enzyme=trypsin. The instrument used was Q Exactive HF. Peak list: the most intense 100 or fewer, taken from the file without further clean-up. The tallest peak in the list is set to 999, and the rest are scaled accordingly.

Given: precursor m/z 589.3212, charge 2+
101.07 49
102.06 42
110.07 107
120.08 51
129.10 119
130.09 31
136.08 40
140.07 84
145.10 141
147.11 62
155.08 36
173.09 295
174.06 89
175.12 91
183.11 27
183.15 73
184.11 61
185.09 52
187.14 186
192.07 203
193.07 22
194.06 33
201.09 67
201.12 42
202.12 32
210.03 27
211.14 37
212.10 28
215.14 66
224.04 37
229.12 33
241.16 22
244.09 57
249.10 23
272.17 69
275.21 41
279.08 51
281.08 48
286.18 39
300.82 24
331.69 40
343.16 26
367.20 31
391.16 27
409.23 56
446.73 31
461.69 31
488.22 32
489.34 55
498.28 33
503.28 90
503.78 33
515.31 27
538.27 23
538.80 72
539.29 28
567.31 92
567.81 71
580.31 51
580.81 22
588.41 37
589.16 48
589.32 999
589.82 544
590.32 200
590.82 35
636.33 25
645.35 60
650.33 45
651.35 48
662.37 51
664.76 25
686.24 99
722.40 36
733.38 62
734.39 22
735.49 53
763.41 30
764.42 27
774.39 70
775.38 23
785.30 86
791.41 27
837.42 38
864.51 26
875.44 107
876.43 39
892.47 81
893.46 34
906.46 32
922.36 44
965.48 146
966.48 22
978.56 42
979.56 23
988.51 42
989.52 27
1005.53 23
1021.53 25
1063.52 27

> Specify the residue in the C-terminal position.
Arginine [R].

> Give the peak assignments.
  102.06 immonium E
  120.08 immonium F
  145.10 a2+
  155.08 b2-H2O+
  173.09 b2+
  175.12 y1+
  272.17 y2+
  286.18 b3+
  331.69 y5++
  446.73 y7++
  498.28 y4-NH3+
  503.28 y8++
  503.78 y8++ isotope
  515.31 y4+
  538.80 y9++
  580.31 precursor-H2O++
  580.81 precursor-H2O++ isotope
  589.32 precursor++
  589.82 precursor++ isotope
  590.32 precursor++ 2nd isotope
  590.82 precursor++ 3rd isotope
  645.35 y5-NH3+
  662.37 y5+
  774.39 y6-NH3+
  791.41 y6+
  875.44 y7-NH3+
  876.43 y7-NH3+ isotope
  892.47 y7+
  906.46 b8+
  988.51 y8-NH3+
  989.52 y8-NH3+ isotope
  1005.53 y8+

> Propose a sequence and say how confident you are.
TALTEFSRPR
Match confidence: high, 99%
Not ruled out: nothing close
Probable second peptide in the scan: TLGADALEPHR (2+, m/z 590.31): b2+ 215.14, y3+ 409.23, y4+ 538.27, y6+ 722.40, y7+ 837.42, y9+ 965.48